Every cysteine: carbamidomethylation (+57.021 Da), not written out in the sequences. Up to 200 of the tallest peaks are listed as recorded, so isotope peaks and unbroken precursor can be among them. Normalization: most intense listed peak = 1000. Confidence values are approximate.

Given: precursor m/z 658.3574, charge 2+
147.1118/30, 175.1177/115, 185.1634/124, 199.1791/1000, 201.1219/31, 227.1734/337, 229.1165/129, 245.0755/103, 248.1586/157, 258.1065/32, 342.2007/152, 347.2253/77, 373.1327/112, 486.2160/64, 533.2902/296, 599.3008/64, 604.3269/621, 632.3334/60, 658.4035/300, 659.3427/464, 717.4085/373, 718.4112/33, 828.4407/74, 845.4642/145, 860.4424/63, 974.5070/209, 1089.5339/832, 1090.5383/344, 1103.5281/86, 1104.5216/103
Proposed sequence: LLDEQIAGEVTK
Conf.: 0.99
Modifications: none | Theoretical neutral mass: 1314.7031 Da | Mass error: -2.2 ppm
Ion assignments: 147.1118 = y1, 199.1791 = a2, 201.1219 = int. VT, 227.1734 = b2, 229.1165 = int. LD, 245.0755 = int. DE, 248.1586 = y2, 258.1065 = int. EQ, 342.2007 = b3, 347.2253 = y3, 373.1327 = int. DEQ, 486.2160 = int. LDEQ, 533.2902 = y5, 599.3008 = b5, 604.3269 = y6, 717.4085 = y7, 718.4112 = y7 isotope, 828.4407 = y8-NH3, 845.4642 = y8, 974.5070 = y9, 1089.5339 = y10, 1090.5383 = y10 isotope

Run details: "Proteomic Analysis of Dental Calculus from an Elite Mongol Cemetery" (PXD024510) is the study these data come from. Sample details: organism: Homo sapiens; material: dental calculus (archaeological); extract: SP3 protein extraction, trypsin digest. Digestion protease: trypsin. Measurements were performed with Q Exactive as the instrument.